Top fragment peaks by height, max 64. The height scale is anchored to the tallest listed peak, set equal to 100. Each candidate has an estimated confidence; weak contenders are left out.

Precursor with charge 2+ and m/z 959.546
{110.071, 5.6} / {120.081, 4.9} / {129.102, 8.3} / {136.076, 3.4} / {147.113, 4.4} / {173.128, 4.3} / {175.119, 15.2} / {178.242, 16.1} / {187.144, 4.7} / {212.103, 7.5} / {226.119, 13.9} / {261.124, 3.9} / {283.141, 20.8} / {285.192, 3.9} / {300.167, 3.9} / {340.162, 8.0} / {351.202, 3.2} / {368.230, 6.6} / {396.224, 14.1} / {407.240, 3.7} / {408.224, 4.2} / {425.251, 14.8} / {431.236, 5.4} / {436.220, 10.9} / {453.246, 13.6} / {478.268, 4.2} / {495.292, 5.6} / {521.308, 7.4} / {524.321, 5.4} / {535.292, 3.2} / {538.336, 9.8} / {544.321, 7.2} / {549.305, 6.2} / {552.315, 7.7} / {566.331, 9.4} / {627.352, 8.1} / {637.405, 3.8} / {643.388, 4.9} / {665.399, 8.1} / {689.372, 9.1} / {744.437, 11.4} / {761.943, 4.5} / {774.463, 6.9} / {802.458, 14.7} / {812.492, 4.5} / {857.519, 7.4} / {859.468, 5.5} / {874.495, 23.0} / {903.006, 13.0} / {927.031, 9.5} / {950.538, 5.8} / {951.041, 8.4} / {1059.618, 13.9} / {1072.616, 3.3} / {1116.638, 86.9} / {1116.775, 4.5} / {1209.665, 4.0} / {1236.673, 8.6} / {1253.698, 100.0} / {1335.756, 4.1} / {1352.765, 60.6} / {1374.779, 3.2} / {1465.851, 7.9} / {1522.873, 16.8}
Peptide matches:
* IGPQGIVHGTTITVLNAAR [firm]
Calculated mass: 1917.0796 Da | Protein: Urocanate hydratase (hutU, A0A2A6EE48) | Organism: Prevotella intermedia | Neutral mass: 1917.077 Da
Annotated peaks: 110.071 is immonium H, 175.119 is y1, 226.119 is internal PQ, 283.141 is internal GPQ, 300.167 is y3-NH3, 340.162 is internal GPQG, 368.230 is a4, 396.224 is b4, 407.240 is internal GIVH, 425.251 is a5, 431.236 is y4, 436.220 is b5-NH3, 453.246 is b5, 495.292 is internal PQGIV, 521.308 is y10-H2O^2, 538.336 is a6, 544.321 is y5, 549.305 is b6-NH3, 566.331 is b6, 627.352 is y12^2, 637.405 is a7, 643.388 is y6, 665.399 is b7, 744.437 is y7, 761.943 is y15^2, 774.463 is a8, 802.458 is b8, 857.519 is y8, 874.495 is y17^2, 903.006 is y18^2, 950.538 is prec-H2O^2, 951.041 is prec-NH3^2, 1059.618 is y10, 1116.638 is y11, 1236.673 is y12-NH3, 1253.698 is y12, 1352.765 is y13, 1374.779 is b14, 1465.851 is y14, 1522.873 is y15

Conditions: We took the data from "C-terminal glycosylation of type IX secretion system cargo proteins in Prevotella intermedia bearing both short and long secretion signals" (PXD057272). Species: Prevotella intermedia ATCC 25611 = DSM 20706. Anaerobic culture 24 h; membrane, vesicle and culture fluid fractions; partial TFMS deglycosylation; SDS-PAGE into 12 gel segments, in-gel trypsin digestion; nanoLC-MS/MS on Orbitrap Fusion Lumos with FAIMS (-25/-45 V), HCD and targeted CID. Sample conditions: strain: ATCC 25611; medium: brain-heart infusion and tryptic soy broth with hemin, vitamin K and cysteine; time: 24 h growth. Proteolysis was carried out with trypsin. MS/MS acquired on Orbitrap Fusion Lumos.